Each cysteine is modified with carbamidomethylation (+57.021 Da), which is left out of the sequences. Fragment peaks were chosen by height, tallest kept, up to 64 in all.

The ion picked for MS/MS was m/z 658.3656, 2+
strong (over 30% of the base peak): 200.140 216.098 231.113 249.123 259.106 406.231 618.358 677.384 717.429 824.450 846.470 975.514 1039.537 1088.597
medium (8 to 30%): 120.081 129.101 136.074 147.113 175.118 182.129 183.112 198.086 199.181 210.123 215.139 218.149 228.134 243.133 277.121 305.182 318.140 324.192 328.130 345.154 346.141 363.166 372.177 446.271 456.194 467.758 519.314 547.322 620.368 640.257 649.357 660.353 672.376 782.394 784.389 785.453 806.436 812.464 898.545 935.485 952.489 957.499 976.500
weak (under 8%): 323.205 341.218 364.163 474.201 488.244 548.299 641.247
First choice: QVIEEVATGTLR, confident
Mass error: +1.8 ppm; Matched intensity: 32%; Bonds covered: 8 of 11; Precursor neutral mass: 1314.717 Da
Peak identities:
mz,ion
175.118,y1
200.140,a2
210.123,b2-H2O
228.134,b2
323.205,b3-H2O
324.192,b3-NH3
341.218,b3
372.177,internal IEE
446.271,y4
547.322,y5
618.358,y6
649.357,parent-H2O^2
717.429,y7
846.470,y8
957.499,y9-H2O
975.514,y9
1088.597,y10

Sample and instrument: The sample: organism: Paraescarpia echinospica with endosymbiont; material: trophosome; setting: deep-sea cold seep. The digest was prepared with trypsin. The mass spectrometer was LTQ Orbitrap.